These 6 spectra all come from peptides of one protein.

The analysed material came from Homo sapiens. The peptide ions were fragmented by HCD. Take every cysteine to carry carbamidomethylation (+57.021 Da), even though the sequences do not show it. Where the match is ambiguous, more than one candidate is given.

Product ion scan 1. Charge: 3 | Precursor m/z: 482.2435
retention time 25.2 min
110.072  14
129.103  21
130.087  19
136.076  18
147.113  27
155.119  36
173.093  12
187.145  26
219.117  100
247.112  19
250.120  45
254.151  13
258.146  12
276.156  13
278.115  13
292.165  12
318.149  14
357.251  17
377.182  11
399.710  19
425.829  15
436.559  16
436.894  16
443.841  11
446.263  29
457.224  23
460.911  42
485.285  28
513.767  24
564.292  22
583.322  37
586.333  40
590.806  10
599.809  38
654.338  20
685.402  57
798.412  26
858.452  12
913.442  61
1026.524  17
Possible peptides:
1. M(+15.99)VATIDSQHGIEK (confidence 99%)
Fragment matches: H immonium at 110.072, y1-H2O at 129.103, y1-NH3 at 130.087, y1 at 147.113, AT internal at 173.093, a2 at 219.117, b2 at 247.112, b3-CH4SO at 254.151, y2-H2O at 258.146, y2 at 276.156, y5²⁺ at 292.165, b3 at 318.149, y7²⁺ at 399.710, y4 at 446.263, y8²⁺ at 457.224, prec-CH4SO³⁺ at 460.911, y9²⁺ at 513.767, y10²⁺ at 564.292, y5 at 583.322, y11-H2O²⁺ at 590.806, y11²⁺ at 599.809, y7 at 798.412, y8 at 913.442, y9 at 1026.524

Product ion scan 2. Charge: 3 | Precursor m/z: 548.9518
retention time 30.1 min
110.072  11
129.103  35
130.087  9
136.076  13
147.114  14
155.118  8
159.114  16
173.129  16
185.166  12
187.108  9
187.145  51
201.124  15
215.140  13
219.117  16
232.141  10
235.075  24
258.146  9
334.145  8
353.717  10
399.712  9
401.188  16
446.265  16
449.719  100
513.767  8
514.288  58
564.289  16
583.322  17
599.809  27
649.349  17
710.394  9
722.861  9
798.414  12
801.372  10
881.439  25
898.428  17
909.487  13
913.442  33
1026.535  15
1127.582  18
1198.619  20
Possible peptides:
1. LSM(+15.99)VATIDSQHGIEK (confidence 99%)
Fragment matches: H immonium at 110.072, y1-H2O at 129.103, y1-NH3 at 130.087, y1 at 147.114, a2 at 173.129, b2 at 201.124, y2-H2O at 258.146, SM(+15.99)V internal at 334.145, y7²⁺ at 399.712, y4 at 446.265, y9²⁺ at 513.767, y10²⁺ at 564.289, y5 at 583.322, y11²⁺ at 599.809, y12²⁺ at 649.349, y13²⁺ at 722.861, y7 at 798.414, y8 at 913.442, y9 at 1026.535, y10 at 1127.582, y11 at 1198.619

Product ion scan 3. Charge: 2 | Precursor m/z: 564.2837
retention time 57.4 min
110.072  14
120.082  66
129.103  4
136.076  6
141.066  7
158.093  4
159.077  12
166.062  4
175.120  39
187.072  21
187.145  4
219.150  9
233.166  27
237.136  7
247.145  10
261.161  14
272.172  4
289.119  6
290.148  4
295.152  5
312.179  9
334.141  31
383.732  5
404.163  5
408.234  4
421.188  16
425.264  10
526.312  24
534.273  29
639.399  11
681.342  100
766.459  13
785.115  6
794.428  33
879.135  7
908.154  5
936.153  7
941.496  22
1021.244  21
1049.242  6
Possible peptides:
1. GEFIFLMDR (confidence 99%)
Fragment matches: F immonium at 120.082, y1-NH3 at 158.093, a2 at 159.077, y1 at 175.120, b2 at 187.072, FI-CO internal at 233.166, FI internal at 261.161, y2 at 290.148, b3 at 334.141, y3-NH3 at 404.163, y3 at 421.188, y4 at 534.273, y5 at 681.342, y6 at 794.428, y7 at 941.496

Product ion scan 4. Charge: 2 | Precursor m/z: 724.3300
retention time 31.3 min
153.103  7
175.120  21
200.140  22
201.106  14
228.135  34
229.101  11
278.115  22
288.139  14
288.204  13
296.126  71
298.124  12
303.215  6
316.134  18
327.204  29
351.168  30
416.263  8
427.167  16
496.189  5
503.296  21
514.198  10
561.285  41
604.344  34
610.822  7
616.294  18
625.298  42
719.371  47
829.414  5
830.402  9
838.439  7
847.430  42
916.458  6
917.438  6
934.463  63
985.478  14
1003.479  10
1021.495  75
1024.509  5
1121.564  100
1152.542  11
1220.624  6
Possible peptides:
1. (-17.03)-QSPMSSQDTSQLR (confidence 99%)
Fragment matches: y1 at 175.120, PM-CO internal at 201.106, PM internal at 229.101, b3-H2O at 278.115, y2 at 288.204, b3 at 296.126, SPM-H2O internal at 298.124, SPM internal at 316.134, y3 at 416.263, b4 at 427.167, b5-H2O at 496.189, y4 at 503.296, b5 at 514.198, y5 at 604.344, y11-H2O²⁺ at 616.294, y11²⁺ at 625.298, y6 at 719.371, y7-H2O at 829.414, y7-NH3 at 830.402, y7 at 847.430, y8-H2O at 916.458, y8-NH3 at 917.438, y8 at 934.463, y9-H2O at 1003.479, y9 at 1021.495, y10 at 1152.542

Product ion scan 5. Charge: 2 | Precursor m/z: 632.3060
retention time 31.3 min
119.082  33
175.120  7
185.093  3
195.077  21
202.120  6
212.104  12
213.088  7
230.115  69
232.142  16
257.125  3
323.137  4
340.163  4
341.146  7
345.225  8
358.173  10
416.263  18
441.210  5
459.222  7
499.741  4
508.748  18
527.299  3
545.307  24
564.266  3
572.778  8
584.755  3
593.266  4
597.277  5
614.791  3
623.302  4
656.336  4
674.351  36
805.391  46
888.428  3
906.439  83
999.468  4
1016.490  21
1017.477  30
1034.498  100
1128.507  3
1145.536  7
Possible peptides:
1. TQQTMEEALGR (confidence 99%)
Fragment matches: y1 at 175.120, a2 at 202.120, b2-H2O at 212.104, b2-NH3 at 213.088, b2 at 230.115, y2 at 232.142, QQ internal at 257.125, b3-H2O at 340.163, b3-NH3 at 341.146, y3 at 345.225, b3 at 358.173, y4 at 416.263, b4-H2O at 441.210, b4 at 459.222, y9-H2O²⁺ at 508.748, y5-H2O at 527.299, y5 at 545.307, y10-H2O²⁺ at 572.778, prec-H2O²⁺ at 623.302, y6-H2O at 656.336, y6 at 674.351, y7 at 805.391, y8-H2O at 888.428, y8 at 906.439, y9-H2O at 1016.490, y9-NH3 at 1017.477, y9 at 1034.498, y10-NH3 at 1145.536

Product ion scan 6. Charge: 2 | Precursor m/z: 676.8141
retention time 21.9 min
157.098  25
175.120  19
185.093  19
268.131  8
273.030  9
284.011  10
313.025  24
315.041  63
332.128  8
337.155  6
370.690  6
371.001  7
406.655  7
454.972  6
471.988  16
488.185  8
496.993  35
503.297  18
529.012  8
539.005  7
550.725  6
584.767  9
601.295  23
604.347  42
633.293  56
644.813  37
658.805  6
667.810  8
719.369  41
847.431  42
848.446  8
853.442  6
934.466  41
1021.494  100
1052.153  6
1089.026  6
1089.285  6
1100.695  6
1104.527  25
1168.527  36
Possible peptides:
1. SPM(+15.99)SSQDTSQLR (confidence 99%)
Fragment matches: a2 at 157.098, y1 at 175.120, b2 at 185.093, b3-CH4SO at 268.131, b3 at 332.128, b5-H2O at 488.185, y4 at 503.297, y10²⁺ at 584.767, y11-CH4SO²⁺ at 601.295, y5 at 604.347, y11²⁺ at 633.293, prec-CH4SO²⁺ at 644.813, prec-H2O²⁺ at 667.810, y6 at 719.369, y7 at 847.431, y8 at 934.466, y9 at 1021.494, y10-CH4SO at 1104.527, y10 at 1168.527

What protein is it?
von Willebrand factor A domain-containing protein 5A (VWA5A, O00534).

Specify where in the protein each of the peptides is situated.
LSMVATIDSQHGIEK (180-194), MVATIDSQHGIEK (182-194), GEFIFLMDR (280-288), QSPMSSQDTSQLR (293-305), SPMSSQDTSQLR (294-305), TQQTMEEALGR (346-356).

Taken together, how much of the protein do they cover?
6% coverage, from 48 of 786 residues.